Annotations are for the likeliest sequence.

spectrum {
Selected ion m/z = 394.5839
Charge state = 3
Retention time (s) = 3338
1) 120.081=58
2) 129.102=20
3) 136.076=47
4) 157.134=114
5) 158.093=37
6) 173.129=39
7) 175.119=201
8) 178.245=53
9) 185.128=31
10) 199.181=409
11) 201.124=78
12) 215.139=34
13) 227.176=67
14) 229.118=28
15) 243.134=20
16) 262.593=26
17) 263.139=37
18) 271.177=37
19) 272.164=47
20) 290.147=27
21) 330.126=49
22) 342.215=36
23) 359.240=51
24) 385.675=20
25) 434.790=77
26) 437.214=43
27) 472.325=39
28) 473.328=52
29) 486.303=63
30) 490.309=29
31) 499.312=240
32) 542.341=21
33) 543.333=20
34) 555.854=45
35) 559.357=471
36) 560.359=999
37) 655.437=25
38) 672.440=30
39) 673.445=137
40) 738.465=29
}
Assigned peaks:
- a2, 157.134
- y1-NH3, 158.093
- y1, 175.119
- b2, 185.128
- y7^2, 434.790
- y4, 486.303
- y8-H2O^2, 490.309
- y8^2, 499.312
- y9^2, 555.854
- y6-NH3, 738.465
Candidate: ALEILRPLTR
Assignment confidence: confident, 99%
Calculated monoisotopic mass: 1180.7292 Da
Matched intensity: 22%
Bonds covered: 5 of 9
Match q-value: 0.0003
Observed mass: 1180.730 Da
Another precursor seems to contribute: LISLALR, charge 2, m/z 393.27; its peaks: b2 227.176, y3 359.240, y4 472.325, y5 559.357, y6 672.440

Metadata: Material from Moorella thermoacetica ATCC 39073 was analysed. Experimental condition: strain: ATCC 39073. Proteins were subjected to digestion with trypsin. Mass spectrometer Orbitrap Fusion Lumos, fragmentation HCD.